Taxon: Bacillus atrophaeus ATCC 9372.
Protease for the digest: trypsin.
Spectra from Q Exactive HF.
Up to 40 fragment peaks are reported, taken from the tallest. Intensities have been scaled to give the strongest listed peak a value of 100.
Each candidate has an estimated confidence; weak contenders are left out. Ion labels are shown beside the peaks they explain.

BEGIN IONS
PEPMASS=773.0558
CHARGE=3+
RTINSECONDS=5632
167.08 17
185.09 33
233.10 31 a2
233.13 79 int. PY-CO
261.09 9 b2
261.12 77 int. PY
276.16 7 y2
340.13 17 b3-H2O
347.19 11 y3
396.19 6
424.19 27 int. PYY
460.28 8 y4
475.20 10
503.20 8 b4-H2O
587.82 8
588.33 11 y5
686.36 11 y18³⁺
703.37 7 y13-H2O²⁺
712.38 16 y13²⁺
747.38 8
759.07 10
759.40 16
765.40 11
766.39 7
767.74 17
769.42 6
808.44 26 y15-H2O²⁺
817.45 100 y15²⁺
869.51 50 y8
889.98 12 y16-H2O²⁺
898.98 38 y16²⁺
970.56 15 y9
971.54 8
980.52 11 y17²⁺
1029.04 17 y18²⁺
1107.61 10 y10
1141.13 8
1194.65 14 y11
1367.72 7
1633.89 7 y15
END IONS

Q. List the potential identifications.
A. EMPYYPLTQSHTPAIQLAEK
Est. probability: 99%